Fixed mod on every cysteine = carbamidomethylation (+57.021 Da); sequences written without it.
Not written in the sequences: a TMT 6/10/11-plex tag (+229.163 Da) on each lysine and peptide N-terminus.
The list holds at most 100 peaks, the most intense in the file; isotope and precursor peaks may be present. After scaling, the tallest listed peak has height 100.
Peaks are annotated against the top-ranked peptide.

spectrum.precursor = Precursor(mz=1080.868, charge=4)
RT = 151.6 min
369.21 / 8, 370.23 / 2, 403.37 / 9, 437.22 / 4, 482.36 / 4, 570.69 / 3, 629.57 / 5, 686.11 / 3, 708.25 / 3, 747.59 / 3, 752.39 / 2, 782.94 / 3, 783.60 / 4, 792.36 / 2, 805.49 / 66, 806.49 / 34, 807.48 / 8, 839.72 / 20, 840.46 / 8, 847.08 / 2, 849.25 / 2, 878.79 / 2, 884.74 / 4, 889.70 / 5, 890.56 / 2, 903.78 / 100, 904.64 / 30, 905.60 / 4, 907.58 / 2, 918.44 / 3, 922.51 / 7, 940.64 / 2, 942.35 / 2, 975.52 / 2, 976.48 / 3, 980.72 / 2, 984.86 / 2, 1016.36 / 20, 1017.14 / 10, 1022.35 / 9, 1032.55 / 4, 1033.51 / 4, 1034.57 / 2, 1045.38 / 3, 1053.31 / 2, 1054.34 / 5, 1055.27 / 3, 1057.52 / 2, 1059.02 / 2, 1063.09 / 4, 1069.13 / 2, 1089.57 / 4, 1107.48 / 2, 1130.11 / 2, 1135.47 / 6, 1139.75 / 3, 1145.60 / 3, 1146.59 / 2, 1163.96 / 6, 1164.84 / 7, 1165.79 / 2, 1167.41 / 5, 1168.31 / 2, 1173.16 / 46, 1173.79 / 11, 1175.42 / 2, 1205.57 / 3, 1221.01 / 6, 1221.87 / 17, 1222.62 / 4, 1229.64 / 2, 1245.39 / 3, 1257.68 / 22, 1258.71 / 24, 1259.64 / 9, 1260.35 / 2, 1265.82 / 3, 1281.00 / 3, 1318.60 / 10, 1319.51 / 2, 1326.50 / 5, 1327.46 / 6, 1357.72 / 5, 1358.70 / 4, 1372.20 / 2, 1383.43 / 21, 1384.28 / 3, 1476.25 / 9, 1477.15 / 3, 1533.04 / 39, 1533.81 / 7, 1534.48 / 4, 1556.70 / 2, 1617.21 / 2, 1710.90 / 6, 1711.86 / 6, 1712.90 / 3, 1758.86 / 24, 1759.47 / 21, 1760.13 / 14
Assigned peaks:
369.21 y3
370.23 y3 isotope
403.37 y7^2
482.36 y4
708.25 y6
805.49 y7
806.49 y7 isotope
839.72 b13^2
903.78 b14^2
918.44 y8
975.52 y9
1016.36 b17^2
1032.55 y10
1089.57 y11
1139.75 b7
1145.60 y23^2
1257.68 y13
1326.50 b23^2
1476.25 b26^2
1556.70 y16
1758.86 b33^2
Rank 1: KPGILGDSPLGALQPGAQPANPLLGELPAGGGLPPELPPR
Est. probability: 99%
Chemical formula: C191[13C]8H325N49[15N]2O55; Calculated mass: 4319.4411 Da; Explained intensity: 41%; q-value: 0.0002; From protein: Ribonucleoprotein PTB-binding 1 (RAVER1, Q8IY67); Location: 392-431; Protein's organism: Homo sapiens; Precursor neutral mass: 4319.443 Da

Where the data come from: The sample originates from Homo sapiens. Recorded for this sample: fraction: 2. Peptides were generated by digestion with trypsin. Spectra were acquired by CID fragmentation; the instrument was Orbitrap Fusion Lumos. Low-resolution MS/MS; allow 0.5 m/z on fragment masses.